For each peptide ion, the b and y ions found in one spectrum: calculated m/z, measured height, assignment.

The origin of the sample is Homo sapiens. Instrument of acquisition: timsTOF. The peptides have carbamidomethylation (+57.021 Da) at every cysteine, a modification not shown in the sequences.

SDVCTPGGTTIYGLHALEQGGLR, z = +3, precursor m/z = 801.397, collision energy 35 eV
ion at 302.135, 187 <b(3)>
ion at 402.246, 137 <y(4)>
ion at 462.165, 279 <b(4)>
ion at 530.305, 130 <y(5)>
ion at 563.213, 226 <b(5)>
ion at 657.352, 257 <y(12)++>
ion at 659.347, 118 <y(6)>
ion at 717.287, 108 <b(7)>
ion at 764.418, 219 <y(14)++>
ion at 772.431, 113 <y(7)>
ion at 774.309, 50 <b(8)>
ion at 780.362, 115 <b(15)++>
ion at 814.941, 65 <y(15)++>
ion at 843.452, 43 <y(16)++>
ion at 843.468, 132 <y(8)>
ion at 871.963, 26 <y(17)++>
ion at 920.489, 999 <y(18)++>
ion at 971.013, 384 <y(19)++>
ion at 976.404, 106 <b(10)>
ion at 980.527, 130 <y(9)>
ion at 1051.028, 279 <y(20)++>
ion at 1093.611, 86 <y(10)>
ion at 1100.563, 108 <y(21)++>
ion at 1150.633, 118 <y(11)>
ion at 1313.696, 62 <y(12)>

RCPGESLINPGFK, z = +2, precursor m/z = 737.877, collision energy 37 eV
ion at 294.181, 585 <y(2)>
ion at 317.139, 621 <b(2)>
ion at 351.203, 999 <y(3)>
ion at 448.255, 675 <y(4)>
ion at 600.256, 369 <b(5)>
ion at 675.382, 828 <y(6)>
ion at 788.466, 486 <y(7)>
ion at 800.372, 378 <b(7)>
ion at 875.499, 675 <y(8)>
ion at 1027.499, 765 <b(9)>
ion at 1181.573, 486 <b(11)>

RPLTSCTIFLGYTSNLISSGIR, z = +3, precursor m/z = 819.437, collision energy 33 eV
ion at 345.224, 551 <y(3)>
ion at 408.705, 842 <b(7)++>
ion at 432.257, 524 <y(4)>
ion at 465.247, 594 <b(8)++>
ion at 468.293, 221 <b(4)>
ion at 519.289, 470 <y(5)>
ion at 538.781, 589 <b(9)++>
ion at 595.324, 491 <b(10)++>
ion at 605.825, 346 <y(11)++>
ion at 623.834, 508 <b(11)++>
ion at 632.373, 999 <y(6)>
ion at 690.878, 373 <y(13)++>
ion at 715.356, 189 <b(6)>
ion at 745.457, 292 <y(7)>
ion at 755.890, 583 <b(13)++>
ion at 764.412, 421 <y(14)++>
ion at 799.406, 481 <b(14)++>
ion at 816.403, 292 <b(7)>
ion at 856.427, 362 <b(15)++>
ion at 859.500, 275 <y(8)>
ion at 912.969, 491 <b(16)++>
ion at 929.487, 302 <b(8)>
ion at 946.532, 297 <y(9)>
ion at 969.511, 351 <b(17)++>
ion at 1047.579, 346 <y(10)>
ion at 1076.556, 108 <b(9)>
ion at 1189.640, 519 <b(10)>
ion at 1210.643, 286 <y(11)>
ion at 1267.664, 292 <y(12)>